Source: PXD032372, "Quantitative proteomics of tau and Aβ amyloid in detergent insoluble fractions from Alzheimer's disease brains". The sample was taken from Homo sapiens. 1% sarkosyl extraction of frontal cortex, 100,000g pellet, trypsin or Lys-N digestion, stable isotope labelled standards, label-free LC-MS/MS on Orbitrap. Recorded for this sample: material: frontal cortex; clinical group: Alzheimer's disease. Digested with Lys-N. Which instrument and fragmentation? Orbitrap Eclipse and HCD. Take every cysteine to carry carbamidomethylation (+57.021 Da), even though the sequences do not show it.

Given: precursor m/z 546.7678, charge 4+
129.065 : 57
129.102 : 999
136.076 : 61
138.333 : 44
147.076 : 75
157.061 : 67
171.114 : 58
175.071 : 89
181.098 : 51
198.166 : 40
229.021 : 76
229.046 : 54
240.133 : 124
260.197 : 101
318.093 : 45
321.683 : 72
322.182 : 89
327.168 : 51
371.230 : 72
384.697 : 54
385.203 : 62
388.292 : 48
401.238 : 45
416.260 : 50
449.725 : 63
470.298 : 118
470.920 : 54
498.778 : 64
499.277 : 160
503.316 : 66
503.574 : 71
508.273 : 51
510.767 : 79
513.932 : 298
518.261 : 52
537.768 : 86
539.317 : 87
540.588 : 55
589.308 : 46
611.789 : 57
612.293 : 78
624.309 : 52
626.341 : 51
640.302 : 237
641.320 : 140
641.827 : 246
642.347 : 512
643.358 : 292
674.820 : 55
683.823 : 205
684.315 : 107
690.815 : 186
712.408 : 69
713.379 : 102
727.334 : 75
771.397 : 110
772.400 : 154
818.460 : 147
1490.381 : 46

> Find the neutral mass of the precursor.
Multiplying (m/z − 1.00728) by 4 gives a neutral mass of 2183.042 Da.

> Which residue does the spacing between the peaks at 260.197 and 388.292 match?
Gap: 128.095 | Match: lysine (K) | Residue mass: 128.095

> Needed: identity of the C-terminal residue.
Leucine or isoleucine, i.e. L/I.

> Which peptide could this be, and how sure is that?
{"KELVSSSSSGSDSDSEVDKKL": "99%"}

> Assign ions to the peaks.
y2 260.197; y3 388.292; y4 503.316; y7 818.460; y9^2 510.767; y11^2 611.789; y12^2 640.302; y13^2 683.823; y14^2 727.334; b3 371.230; b4 470.298; y13-18^2 674.820; b2-18 240.133; b5-18 539.317; b6-18 626.341; b7-18 713.379; DSD internal 318.093; y11^2 13C 612.293

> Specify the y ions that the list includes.
y2, y3, y4, y7, y9, y11, y12, y13 and y14.